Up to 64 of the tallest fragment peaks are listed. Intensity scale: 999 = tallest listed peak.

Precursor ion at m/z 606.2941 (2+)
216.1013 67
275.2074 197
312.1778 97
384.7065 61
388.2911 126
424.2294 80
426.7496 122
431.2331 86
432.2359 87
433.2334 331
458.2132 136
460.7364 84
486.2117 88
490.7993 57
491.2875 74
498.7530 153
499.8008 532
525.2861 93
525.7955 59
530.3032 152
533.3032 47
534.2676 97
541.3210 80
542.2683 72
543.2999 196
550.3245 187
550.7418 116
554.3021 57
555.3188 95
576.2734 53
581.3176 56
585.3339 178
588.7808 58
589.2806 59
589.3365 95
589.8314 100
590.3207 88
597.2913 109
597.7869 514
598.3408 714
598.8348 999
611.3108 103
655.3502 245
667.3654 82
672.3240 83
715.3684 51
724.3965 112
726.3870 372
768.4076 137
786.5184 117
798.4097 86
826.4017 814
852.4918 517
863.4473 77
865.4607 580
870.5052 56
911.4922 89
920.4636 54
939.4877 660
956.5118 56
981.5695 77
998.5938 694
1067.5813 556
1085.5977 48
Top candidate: SGFGHATLEHR, 90%
Formula: C52H78N18O16 | Precursor error: -8.8 ppm | Share of listed intensity explained: 16% | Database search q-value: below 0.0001 | Order not fixed by the main ion series: S1-G2, L8-E9, H10-R11
Matched peaks:
312.1778,y(2)
554.3021,y(4)
655.3502,y(5)
726.3870,y(6)
863.4473,y(7)
920.4636,y(8)
460.7364,y(8)++
534.2676,y(9)++
486.2117,b(5)
458.2132,a(5)
597.2913,p-H2O++
597.7869,p-NH3++
Apparently also in the isolation window: ESMPTHVNAAR (2+), giving y(4) 431.2331, y(5) 530.3032, y(6) 667.3654, y(7) 768.4076, y(8) 865.4607

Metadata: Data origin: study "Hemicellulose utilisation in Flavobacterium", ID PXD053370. The sample under study is from Flavobacterium sp. F52. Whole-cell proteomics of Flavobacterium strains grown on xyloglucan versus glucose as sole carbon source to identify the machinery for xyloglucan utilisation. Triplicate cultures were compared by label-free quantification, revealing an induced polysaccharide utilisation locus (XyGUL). Conditions of this sample: strain: DSM2064 (UW101); material: whole cells; medium: minimal A medium with xyloglucan. The digesting enzyme was trypsin. The data come from Orbitrap Fusion.